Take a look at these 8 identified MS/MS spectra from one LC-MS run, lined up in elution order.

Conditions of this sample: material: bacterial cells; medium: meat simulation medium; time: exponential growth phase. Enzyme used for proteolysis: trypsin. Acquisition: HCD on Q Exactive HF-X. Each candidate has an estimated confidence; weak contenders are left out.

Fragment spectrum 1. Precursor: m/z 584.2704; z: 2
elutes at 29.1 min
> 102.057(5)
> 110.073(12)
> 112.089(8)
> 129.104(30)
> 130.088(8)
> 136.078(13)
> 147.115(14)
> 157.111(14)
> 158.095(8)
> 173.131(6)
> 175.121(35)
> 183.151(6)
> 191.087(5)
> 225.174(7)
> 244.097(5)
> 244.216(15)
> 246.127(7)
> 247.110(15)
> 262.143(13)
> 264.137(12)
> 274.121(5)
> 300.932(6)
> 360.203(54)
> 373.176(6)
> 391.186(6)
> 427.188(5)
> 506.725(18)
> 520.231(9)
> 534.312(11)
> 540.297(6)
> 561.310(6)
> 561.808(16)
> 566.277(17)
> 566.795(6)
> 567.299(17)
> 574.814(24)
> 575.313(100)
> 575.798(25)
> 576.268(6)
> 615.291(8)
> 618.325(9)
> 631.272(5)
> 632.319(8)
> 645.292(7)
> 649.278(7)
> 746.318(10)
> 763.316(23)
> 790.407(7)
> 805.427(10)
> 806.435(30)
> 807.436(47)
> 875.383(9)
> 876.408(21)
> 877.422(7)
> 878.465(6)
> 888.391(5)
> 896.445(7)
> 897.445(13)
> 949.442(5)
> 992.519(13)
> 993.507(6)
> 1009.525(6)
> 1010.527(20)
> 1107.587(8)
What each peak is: {"147.115": "y1 +K", "262.143": "y2 +D", "391.186": "y3 +E", "520.231": "y4 +E", "649.278": "y5 +E", "763.316": "y6 +N", "876.408": "y7 +L", "129.104": "y1-18", "130.088": "y1-17", "373.176": "y3-18", "274.121": "b2-18", "631.272": "b5-17", "888.391": "b7-18", "264.137": "a2", "102.057": "imm(E)", "136.078": "imm(Y)"}
Candidate: QYLNEEEDK (99%)
Formula: C49H74N12O21
Calculated mass: 1166.5091 Da
Mass error: +14.6 ppm
Backbone bonds with an ion: 7 of 8
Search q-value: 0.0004

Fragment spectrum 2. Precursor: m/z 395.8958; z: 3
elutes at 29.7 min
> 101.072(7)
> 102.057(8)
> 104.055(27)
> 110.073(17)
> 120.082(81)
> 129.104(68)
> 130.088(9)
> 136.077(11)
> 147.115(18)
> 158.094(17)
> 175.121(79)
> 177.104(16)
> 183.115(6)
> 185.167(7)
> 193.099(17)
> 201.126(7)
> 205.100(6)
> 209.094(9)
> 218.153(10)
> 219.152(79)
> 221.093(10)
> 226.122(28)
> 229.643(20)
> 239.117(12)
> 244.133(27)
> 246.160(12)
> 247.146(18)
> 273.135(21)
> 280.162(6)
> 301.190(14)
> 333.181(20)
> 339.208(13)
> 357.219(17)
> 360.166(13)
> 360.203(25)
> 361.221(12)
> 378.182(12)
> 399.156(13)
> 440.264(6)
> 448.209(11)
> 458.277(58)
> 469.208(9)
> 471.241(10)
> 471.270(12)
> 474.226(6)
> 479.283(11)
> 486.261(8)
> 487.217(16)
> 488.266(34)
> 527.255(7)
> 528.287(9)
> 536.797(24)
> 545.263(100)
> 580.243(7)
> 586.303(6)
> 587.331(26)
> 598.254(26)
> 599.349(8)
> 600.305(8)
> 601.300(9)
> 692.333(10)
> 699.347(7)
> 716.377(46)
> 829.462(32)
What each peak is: {"175.121": "y1 +R", "246.160": "y2 +A", "360.203": "y3 +N", "488.266": "y4 +Q", "587.331": "y5 +V", "716.377": "y6 +E", "829.462": "y7 +I", "479.283": "y8^2 +K", "536.797": "y9^2 +D", "357.219": "b3 +IDK", "599.349": "b5 +IE", "158.094": "y1-17", "471.241": "y4-17", "699.347": "y6-17", "528.287": "y9-17^2", "339.208": "b3-18", "201.126": "a2", "486.261": "DKIE internal", "101.072": "imm(Q)", "102.057": "imm(E)"}
Candidate: IDKIEVQNAR (99%)
Formula: C50H88N16O17
Calculated mass: 1184.6513 Da
Mass error: +12.0 ppm
Backbone bonds with an ion: 9 of 9
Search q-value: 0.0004

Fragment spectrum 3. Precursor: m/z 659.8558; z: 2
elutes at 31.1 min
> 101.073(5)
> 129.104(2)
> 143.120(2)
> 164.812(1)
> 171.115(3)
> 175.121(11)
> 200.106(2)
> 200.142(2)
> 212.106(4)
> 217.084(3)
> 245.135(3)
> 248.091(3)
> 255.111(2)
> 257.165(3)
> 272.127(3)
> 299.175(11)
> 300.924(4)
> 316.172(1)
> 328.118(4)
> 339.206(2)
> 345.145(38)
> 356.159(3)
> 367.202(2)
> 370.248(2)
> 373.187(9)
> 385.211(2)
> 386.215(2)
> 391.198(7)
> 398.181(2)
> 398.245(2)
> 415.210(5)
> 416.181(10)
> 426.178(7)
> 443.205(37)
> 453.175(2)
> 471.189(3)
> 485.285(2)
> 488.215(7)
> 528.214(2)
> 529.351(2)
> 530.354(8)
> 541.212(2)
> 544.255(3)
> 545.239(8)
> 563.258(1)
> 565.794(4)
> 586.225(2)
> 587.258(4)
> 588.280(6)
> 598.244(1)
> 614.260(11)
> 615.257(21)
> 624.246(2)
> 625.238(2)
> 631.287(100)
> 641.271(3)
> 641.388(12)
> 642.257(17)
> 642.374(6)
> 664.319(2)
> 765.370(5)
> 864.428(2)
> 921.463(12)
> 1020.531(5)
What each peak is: {"664.319": "y6", "765.370": "y7 +T", "864.428": "y8 +V", "921.463": "y9 +G", "1020.531": "y10 +V", "171.115": "b2 +VA", "299.175": "b3 +Q", "398.245": "b4 +V", "129.104": "y1-18", "565.794": "y11-18^2", "143.120": "a2", "370.248": "a4", "101.073": "imm(Q)"}
Candidate: VAQVGVTTTEADK (90%)
Formula: C55H95N15O22
Calculated mass: 1317.6776 Da
Mass error: +14.7 ppm
Backbone bonds with an ion: 6 of 12
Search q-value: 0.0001

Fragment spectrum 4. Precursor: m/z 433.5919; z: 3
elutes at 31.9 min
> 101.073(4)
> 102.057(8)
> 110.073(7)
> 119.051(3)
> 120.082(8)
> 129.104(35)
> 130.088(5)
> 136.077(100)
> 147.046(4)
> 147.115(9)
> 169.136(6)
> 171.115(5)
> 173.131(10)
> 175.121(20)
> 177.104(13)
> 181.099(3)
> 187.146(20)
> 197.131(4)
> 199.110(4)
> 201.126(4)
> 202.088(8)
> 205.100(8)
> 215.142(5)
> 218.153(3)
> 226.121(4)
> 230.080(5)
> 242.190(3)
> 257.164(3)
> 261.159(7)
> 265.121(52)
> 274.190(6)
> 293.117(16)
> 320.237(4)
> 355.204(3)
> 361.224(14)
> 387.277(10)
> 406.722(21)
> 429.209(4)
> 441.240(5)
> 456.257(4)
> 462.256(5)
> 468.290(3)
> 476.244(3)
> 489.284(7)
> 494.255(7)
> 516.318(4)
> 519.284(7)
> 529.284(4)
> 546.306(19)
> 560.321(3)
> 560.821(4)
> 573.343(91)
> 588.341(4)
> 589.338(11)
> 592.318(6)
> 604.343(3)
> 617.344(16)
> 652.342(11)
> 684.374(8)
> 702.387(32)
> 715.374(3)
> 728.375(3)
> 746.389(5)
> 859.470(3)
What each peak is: {"175.121": "y1 +R", "274.190": "y2 +V", "361.224": "y3 +S", "489.284": "y4 +Q", "546.306": "y5 +G", "617.344": "y6 +A", "746.389": "y7 +E", "859.470": "y8 +L", "242.190": "b2 +IK", "257.164": "y2-17", "728.375": "y7-18", "101.073": "imm(Q)", "102.057": "imm(E)"}
Candidate: IKPTLEAGQSVR (90%)
Formula: C56H99N17O18
Calculated mass: 1297.7354 Da
Mass error: +14.2 ppm
Backbone bonds with an ion: 9 of 11
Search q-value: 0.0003

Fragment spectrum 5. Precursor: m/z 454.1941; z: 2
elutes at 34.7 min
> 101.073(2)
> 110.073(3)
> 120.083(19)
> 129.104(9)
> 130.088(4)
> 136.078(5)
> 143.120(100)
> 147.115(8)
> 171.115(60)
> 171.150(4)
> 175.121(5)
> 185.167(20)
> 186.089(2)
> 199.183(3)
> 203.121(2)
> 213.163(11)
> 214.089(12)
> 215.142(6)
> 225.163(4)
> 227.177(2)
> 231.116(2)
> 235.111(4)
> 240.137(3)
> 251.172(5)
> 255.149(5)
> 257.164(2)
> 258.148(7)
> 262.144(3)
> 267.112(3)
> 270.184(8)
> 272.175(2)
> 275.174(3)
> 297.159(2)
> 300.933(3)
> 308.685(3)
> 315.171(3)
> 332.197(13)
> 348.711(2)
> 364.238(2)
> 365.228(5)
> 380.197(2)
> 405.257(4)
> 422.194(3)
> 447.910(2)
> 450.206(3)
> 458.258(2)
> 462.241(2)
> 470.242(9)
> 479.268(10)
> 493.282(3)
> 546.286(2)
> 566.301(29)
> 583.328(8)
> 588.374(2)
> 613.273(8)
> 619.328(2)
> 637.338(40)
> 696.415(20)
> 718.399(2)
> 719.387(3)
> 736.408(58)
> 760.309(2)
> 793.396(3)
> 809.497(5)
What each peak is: {"147.115": "y1 +K", "262.144": "y2 +D", "450.206": "y4 +GM", "613.273": "y5 +Y", "760.309": "y6 +M[Oxidation]", "129.104": "y1-18", "130.088": "y1-17", "231.116": "b2-64", "422.194": "prec-64^2", "120.083": "imm(F)", "136.078": "imm(Y)"}
Candidate: FM[Oxidation]YGMDK (90%)
Formula: C40H58N8O12S2
Calculated mass: 906.3616 Da
Mass error: +13.3 ppm
Backbone bonds with an ion: 5 of 6
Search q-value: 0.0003
Probable co-eluting peptide: VLLIHEGK, 2+, precursor 454.79. Ions: b2 213.163, y4 470.242, y5 583.328, y6 696.415, y7 809.497

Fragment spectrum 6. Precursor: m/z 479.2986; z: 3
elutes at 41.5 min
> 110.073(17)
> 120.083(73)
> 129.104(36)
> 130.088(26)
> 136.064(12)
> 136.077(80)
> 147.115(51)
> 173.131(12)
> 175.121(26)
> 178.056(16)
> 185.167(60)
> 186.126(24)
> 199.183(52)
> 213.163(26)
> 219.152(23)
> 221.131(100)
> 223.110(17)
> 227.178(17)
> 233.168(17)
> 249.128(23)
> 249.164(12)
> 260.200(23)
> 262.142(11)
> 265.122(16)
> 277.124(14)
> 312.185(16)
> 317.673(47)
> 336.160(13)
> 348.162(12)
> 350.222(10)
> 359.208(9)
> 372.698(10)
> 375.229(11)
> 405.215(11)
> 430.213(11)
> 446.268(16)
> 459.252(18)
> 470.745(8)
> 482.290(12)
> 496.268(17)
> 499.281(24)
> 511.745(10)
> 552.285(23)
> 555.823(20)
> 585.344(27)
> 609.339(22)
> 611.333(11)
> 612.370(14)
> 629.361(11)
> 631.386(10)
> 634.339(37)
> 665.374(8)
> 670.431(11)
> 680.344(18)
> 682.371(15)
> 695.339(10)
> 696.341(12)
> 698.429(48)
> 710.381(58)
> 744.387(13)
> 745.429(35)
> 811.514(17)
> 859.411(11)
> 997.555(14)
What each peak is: {"147.115": "y1 +K", "260.200": "y2 +I", "631.386": "y7", "997.555": "y11", "499.281": "y11^2", "555.823": "y12^2 +I", "612.370": "y13^2 +I", "213.163": "b2 +VI", "129.104": "y1-18", "130.088": "y1-17", "185.167": "a2", "110.073": "imm(H)"}
Candidate: VIIIGATHAGTAAIK (90%)
Formula: C65H114N18O18
Calculated mass: 1434.8558 Da
Mass error: +12.6 ppm
Backbone bonds with an ion: 6 of 14
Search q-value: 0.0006

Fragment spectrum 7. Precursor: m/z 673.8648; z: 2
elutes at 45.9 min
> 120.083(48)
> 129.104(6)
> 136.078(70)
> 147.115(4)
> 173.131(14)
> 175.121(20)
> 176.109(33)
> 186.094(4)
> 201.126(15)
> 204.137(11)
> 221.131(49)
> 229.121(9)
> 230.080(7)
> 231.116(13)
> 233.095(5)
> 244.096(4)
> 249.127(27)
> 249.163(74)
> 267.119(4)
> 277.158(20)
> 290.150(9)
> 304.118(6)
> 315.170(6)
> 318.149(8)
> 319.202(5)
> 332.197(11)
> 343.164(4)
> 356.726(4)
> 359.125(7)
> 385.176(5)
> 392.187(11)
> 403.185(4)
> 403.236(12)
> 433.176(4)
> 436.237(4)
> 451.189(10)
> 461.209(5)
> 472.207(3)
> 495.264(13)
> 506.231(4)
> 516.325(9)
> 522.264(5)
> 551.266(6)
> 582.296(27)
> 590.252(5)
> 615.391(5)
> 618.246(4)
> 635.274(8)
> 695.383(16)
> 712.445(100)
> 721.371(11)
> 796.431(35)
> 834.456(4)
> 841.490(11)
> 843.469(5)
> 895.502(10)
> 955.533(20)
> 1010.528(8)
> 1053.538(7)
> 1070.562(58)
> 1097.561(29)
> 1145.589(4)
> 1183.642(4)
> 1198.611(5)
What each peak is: {"175.121": "y1 +R", "290.150": "y2 +D", "403.236": "y3 +I", "516.325": "y4 +I", "615.391": "y5 +V", "712.445": "y6 +P", "356.726": "y6^2", "841.490": "y7 +E", "955.533": "y8 +N", "1070.562": "y9 +D", "1183.642": "y10 +L", "277.158": "b2 +YL", "392.187": "b3 +D", "506.231": "b4 +N", "635.274": "b5 +E", "1053.538": "y9-17", "618.246": "b5-17", "249.163": "a2", "201.126": "LD-28 internal", "229.121": "LD internal", "230.080": "DN internal", "244.096": "NE internal", "343.164": "LDN internal", "359.125": "DNE internal", "472.207": "LDNE internal", "136.078": "imm(Y)"}
Candidate: YLDNEPVIIDR (90%)
Formula: C60H95N15O20
Calculated mass: 1345.6878 Da
Mass error: +20.2 ppm
Backbone bonds with an ion: 10 of 10
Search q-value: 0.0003
Probable co-eluting peptide: FTSDVTLSYQGK, 2+, precursor 673.34. Ions: y1 147.115, y2 204.137, b2 249.127, y3 332.197, b4 451.189, y4 495.264, y5 582.296, y6 695.383, y7 796.431, y8 895.502, y9 1010.528, y10 1097.561, y11 1198.611

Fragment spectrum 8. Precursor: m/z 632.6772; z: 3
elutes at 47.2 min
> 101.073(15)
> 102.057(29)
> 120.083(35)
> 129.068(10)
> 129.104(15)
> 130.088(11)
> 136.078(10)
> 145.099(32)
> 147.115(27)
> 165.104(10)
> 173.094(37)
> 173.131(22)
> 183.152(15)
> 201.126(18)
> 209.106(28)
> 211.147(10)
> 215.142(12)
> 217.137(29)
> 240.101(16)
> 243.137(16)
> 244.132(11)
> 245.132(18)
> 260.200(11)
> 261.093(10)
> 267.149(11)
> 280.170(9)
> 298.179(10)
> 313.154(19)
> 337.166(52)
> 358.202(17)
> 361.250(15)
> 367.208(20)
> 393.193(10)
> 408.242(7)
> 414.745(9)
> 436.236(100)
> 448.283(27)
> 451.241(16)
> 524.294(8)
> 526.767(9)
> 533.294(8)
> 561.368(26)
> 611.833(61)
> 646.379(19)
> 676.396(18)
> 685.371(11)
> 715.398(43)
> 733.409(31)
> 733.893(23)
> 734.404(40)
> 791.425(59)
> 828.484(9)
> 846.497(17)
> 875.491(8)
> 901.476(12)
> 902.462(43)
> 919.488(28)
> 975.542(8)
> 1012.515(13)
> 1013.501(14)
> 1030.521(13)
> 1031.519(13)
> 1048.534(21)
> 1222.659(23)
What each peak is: {"147.115": "y1 +K", "1012.515": "y9", "1222.659": "y11 +PL", "611.833": "y11^2", "685.371": "y12^2 +F", "733.893": "y13^2 +P", "173.094": "b2 +TA", "244.132": "b3 +A", "129.104": "y1-18", "130.088": "y1-17", "201.126": "y2-17", "313.154": "b4-18", "145.099": "a2", "280.170": "PLS-18 internal", "298.179": "PLS internal", "101.073": "imm(Q)", "102.057": "imm(E)", "120.083": "imm(F)"}
Candidate: TAASVPFPLSEEHAQLAK (90%)
Formula: C85H134N22O27
Calculated mass: 1894.9789 Da
Mass error: +16.3 ppm
Backbone bonds with an ion: 7 of 17
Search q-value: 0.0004
Probable co-eluting peptide: AHQVPLSLEQNDLSTLK, 3+, precursor 631.68. Ions: b2 209.106, y2 260.200, b3 337.166, y3 361.250, b4 436.236, y4 448.283, b5 533.294, y5 561.368, b6 646.379, y6 676.396, b7 733.409, b8 846.497, b9 975.542